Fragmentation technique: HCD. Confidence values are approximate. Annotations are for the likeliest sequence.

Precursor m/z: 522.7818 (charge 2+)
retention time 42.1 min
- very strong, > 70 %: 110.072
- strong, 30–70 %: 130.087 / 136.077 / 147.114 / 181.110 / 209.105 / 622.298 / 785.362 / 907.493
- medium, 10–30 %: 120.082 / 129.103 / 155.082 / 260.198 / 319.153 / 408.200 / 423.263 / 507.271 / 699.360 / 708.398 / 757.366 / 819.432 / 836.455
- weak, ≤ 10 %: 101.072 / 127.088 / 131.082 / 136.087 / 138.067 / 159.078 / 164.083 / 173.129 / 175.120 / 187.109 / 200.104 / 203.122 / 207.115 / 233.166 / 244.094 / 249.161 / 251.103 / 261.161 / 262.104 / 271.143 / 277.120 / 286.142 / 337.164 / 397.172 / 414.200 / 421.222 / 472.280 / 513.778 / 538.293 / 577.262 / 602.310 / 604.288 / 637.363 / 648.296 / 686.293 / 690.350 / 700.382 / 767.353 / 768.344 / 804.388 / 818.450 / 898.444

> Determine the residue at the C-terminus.
It is lysine (K).

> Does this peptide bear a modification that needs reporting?
No modifications to list.

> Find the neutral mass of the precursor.
A neutral mass of 1043.549 Da follows from (m/z − 1.00728) × 2.

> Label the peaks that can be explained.
ion	m/z
y1	147.114
y2	260.198
y3	423.263
y4	538.293
y5	637.363
y6	708.398
y7	836.455
y8	907.493
b2	209.105
b3	337.164
b4	408.200
b5	507.271
b6	622.298
b7	785.362
b8	898.444
y1-H2O	129.103
y1-NH3	130.087
y7-H2O	818.450
y7-NH3	819.432
b3-H2O	319.153
b6-H2O	604.288
b7-H2O	767.353
a2	181.110
a7	757.366
p-H2O^2+	513.778
internal-AQ	200.104
internal-AQA	271.143
internal-AVD	286.142
internal-QAVD	414.200
imm Q	101.072
imm H	110.072
imm Y	136.077

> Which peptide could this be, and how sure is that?
1. HAQAVDYIK, probability 0.99

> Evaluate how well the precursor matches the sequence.
Theory gives m/z 522.7773; the error is then +8.7 ppm.